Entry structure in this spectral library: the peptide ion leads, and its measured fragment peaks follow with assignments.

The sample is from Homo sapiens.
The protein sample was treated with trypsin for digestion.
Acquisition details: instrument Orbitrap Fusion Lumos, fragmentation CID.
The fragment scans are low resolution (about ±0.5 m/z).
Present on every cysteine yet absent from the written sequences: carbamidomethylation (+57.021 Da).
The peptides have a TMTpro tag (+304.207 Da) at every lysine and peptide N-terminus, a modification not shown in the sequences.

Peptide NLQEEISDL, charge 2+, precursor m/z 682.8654
247.13	2	y2
316.14	2	y3-H2O
334.15	12	y3
395.21	1	?
419.15	1	b1
445.16	2	?
447.21	6	y4
459.68	16	?
464.19	2	?
502.22	4	?
507.45	2	?
516.20	100	?
517.08	6	?
532.31	2	b2
550.80	9	?
559.69	32	?
560.49	2	?
565.88	2	?
574.07	1	?
576.22	3	y5
592.19	2	?
608.24	15	?
615.88	1	?
617.25	20	?
639.64	3	?
648.07	3	?
652.59	11	?
656.51	1	?
660.13	9	?
664.89	3	?
666.58	2	?
672.82	2	?
673.76	20	prec-H2O^2
705.18	2	?
739.41	2	?
789.28	6	b4
918.38	23	b5
1031.51	38	b6
1118.60	5	b7
1233.50	5	b8
Confidence: almost certain, 99%